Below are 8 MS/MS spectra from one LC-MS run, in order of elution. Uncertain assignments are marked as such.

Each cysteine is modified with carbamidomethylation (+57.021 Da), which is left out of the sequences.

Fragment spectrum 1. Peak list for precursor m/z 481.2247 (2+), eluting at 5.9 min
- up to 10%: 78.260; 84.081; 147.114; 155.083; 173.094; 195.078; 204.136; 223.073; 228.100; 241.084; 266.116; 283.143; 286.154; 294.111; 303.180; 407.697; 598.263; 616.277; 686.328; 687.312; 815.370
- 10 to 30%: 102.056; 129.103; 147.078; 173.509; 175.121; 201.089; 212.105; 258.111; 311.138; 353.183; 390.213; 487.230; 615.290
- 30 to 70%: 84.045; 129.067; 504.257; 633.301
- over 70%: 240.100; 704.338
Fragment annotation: {"y1 +R": 175.121, "y2 +Q": 303.180, "y3 +S": 390.213, "y4 +N": 504.257, "y5 +E": 633.301, "y6 +A": 704.338, "b2 +EQ": 258.111, "y2-NH3": 286.154, "y4-NH3": 487.230, "y5-H2O": 615.290, "y5-NH3": 616.277, "y6-H2O": 686.328, "y6-NH3": 687.312, "y7-NH3": 815.370, "y7-H2O(2+)": 407.697, "b2-H2O": 240.100, "b2-NH3": 241.084, "b3-H2O": 311.138, "a1": 102.056, "int. AE-CO": 173.094, "int. AE": 201.089, "imm(E-H2O)": 84.045}
Proposed peptides:
  EQAENSQR | 99%
Formula: C36H60N14O17
Bond coverage: 6 of 7

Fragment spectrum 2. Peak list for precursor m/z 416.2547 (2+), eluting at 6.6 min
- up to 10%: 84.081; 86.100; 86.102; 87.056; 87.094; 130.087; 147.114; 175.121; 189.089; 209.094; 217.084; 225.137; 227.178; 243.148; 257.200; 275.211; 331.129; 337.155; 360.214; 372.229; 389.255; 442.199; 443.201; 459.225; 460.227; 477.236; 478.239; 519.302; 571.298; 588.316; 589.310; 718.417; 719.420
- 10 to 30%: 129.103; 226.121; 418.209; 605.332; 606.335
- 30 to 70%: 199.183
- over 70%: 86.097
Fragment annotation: {"y1 +K": 147.114, "y2 +K": 275.211, "y3 +N": 389.255, "y5 +SE": 605.332, "y6 +I": 718.417, "b2 +LI": 227.178, "y1-H2O": 129.103, "y1-NH3": 130.087, "y2-H2O": 257.200, "y3-NH3": 372.229, "a2": 199.183, "int. SE-CO": 189.089, "int. SE": 217.084, "int. NK": 243.148, "int. SEN": 331.129, "int. SENK": 459.225, "imm(K-NH3)": 84.081, "imm(L/I)": 86.097, "imm(N)": 87.056}
Proposed peptides:
  LISENKK | 99%
Formula: C36H66N10O12
Bond coverage: 5 of 6

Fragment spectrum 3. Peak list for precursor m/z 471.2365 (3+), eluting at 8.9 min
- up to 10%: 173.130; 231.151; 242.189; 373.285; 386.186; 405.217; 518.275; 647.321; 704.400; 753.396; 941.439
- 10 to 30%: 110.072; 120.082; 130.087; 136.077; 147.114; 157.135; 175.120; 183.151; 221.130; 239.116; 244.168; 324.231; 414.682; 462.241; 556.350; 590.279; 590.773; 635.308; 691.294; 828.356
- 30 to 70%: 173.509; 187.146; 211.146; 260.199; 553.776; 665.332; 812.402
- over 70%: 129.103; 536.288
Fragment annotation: {"y1 +R": 175.120, "y5": 691.294, "y6 +H": 828.356, "y6(2+)": 414.682, "y7 +I": 941.439, "y9-H2O(2+)": 590.279, "y9-NH3(2+)": 590.773, "a2": 187.146, "imm(H)": 110.072}
Proposed peptides:
  TIQQIHEEEER | 90%
Formula: C58H94N18O23
Bond coverage: 4 of 10

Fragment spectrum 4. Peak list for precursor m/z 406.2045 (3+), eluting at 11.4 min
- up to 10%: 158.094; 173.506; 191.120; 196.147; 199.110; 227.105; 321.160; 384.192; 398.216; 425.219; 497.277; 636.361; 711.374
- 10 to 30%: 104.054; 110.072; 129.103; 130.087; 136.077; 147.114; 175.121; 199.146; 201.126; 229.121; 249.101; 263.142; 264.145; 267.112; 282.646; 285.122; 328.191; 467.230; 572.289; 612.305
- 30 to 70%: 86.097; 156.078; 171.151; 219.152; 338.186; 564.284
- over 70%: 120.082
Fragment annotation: {"y1 +K": 147.114, "y1-H2O": 129.103, "y1-NH3": 130.087, "imm(L/I)": 86.097, "imm(M)": 104.054, "imm(H)": 110.072}
Proposed peptides:
  MSEEHLELTK | 60%

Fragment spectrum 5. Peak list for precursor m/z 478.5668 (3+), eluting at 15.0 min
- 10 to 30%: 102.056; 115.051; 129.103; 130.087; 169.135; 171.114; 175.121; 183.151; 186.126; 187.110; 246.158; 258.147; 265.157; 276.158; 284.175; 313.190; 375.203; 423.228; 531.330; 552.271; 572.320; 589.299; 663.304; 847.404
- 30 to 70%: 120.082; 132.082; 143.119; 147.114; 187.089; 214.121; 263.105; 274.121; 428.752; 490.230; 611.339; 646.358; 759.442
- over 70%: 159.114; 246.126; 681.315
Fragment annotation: {"y1 +K": 147.114, "y2 +H": 284.175, "y5 +PVM": 611.339, "b2 +SV": 187.110, "y1-H2O": 129.103, "y1-NH3": 130.087, "a2": 159.114, "imm(F)": 120.082}
Proposed peptides:
  SVFDATSDPVMHK | 90%
Formula: C62H96N16O21S
Bond coverage: 4 of 12

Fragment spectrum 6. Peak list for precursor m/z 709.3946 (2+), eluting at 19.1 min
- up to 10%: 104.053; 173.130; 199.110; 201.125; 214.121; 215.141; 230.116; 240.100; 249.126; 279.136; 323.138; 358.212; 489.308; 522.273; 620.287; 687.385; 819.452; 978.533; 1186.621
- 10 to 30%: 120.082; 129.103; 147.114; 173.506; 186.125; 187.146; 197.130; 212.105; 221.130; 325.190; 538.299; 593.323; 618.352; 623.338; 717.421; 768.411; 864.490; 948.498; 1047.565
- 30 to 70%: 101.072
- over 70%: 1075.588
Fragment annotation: {"y1 +K": 147.114, "y9": 1075.588, "y9(2+)": 538.299, "b2 +TL": 215.141, "y1-H2O": 129.103, "y10-NH3": 1186.621, "y10-H2O(2+)": 593.323, "b2-H2O": 197.130, "b3-H2O": 325.190, "a2": 187.146, "imm(Q)": 101.072}
Proposed peptides:
  TLQNLYPNVDIK | 80%

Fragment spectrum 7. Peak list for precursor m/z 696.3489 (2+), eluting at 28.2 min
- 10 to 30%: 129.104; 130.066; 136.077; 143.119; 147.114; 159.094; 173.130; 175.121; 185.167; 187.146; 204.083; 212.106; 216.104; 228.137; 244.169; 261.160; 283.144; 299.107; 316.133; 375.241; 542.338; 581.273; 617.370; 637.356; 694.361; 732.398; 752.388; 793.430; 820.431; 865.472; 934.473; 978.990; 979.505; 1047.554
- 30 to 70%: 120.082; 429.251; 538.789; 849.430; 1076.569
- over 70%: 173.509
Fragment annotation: {"y1 +R": 175.121, "y5": 637.356, "y6 +D": 752.388, "y7 +L": 865.472, "y9 +PN": 1076.569, "y9(2+)": 538.789, "b2 +WE": 316.133, "imm(F)": 120.082, "imm(W)": 159.094}
Proposed peptides:
  WEPNLDLFMAR | 99%
Formula: C64H94N16O17S
Bond coverage: 5 of 10

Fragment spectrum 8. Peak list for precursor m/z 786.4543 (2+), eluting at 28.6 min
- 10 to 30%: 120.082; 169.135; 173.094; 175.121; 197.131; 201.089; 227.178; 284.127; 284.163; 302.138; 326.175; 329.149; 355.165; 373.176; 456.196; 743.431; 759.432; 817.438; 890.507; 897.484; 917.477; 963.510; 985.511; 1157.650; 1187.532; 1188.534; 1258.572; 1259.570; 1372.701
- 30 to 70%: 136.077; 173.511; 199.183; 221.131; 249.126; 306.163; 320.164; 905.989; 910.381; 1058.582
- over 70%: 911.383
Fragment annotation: {"y7": 817.438, "y9 +LQ": 1058.582, "y10 +V": 1157.650, "b3-H2O": 284.163}
Proposed peptides:
  LSTLVLQLEDVVDK | 60%

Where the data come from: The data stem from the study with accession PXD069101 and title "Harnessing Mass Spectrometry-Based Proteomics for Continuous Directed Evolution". Sample origin: Saccharomyces cerevisiae. Conditions of this sample: method: nano C18 LC, Orbitrap Fusion DDA, label-free. The proteins had been digested by trypsin. MS/MS fragmentation: HCD.